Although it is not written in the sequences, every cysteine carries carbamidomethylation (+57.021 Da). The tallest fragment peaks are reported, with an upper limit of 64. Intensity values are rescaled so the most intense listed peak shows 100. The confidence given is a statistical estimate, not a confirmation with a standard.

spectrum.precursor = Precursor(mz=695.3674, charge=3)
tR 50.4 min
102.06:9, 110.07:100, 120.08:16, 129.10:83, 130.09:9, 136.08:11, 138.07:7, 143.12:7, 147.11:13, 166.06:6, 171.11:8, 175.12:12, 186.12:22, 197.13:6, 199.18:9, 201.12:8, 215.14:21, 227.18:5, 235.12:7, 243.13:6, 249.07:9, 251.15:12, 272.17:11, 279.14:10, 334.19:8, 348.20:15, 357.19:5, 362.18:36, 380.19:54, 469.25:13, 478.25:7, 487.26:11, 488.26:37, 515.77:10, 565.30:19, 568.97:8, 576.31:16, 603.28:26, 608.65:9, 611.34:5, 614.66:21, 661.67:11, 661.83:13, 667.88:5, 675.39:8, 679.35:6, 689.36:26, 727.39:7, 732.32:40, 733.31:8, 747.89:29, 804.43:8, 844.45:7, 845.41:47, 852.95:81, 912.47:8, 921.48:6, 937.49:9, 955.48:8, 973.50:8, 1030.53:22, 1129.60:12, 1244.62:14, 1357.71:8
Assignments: 175.12 [y1 +R]; 488.26 [y4 +AQN]; 603.28 [y5 +D]; 732.32 [y6 +E]; 845.41 [y7 +L]; 973.50 [y8 +K]; 487.26 [y8 2+]; 1030.53 [y9 +G]; 515.77 [y9 2+]; 1129.60 [y10 +V]; 565.30 [y10 2+]; 1244.62 [y11 +D]; 1357.71 [y12 +I]; 679.35 [y12 2+]; 747.89 [y13 2+ +H]; 804.43 [y14 2+ +I]; 852.95 [y15 2+ +P]; 568.97 [y15 3+]; 921.48 [y16 2+ +H]; 614.66 [y16 3+]; 243.13 [b2 +EI]; 380.19 [b3 +H]; 727.39 [b6 +PIH]; 478.25 [b8 2+ +ID]; 844.45 [y15-NH3 2+]; 912.47 [y16-H2O 2+]; 362.18 [b3-H2O]; 937.49 [b8-H2O]; 469.25 [b8-H2O 2+]; 611.34 [b11-H2O 2+]; 667.88 [b12-H2O 2+]; 102.06 [a1]; 215.14 [a2]; 689.36 [precursor-H2O 3+]; 186.12 [internal-GK]; 235.12 [internal-HP]; 251.15 [internal-IH]; 348.20 [internal-IHP]; 576.31 [internal-PIHID]; 110.07 [immonium H]
Suggested sequence: EIHPIHIDVGKLEDAQNR
Reliability: firm
Mods: none
Formula: C90H146N28O29
Calculated mass: 2083.0811 Da
Precursor mass error: -0.3 ppm
Share of listed intensity explained: 74%
Source protein: Adenylate kinase 7 (AK7, Q96M32)
Location: 578-595
Residues whose order the peaks leave open: E1-I2, A15-N17

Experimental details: Sample: Homo sapiens. Sample details: material: ejaculated spermatozoa. These are HCD spectra.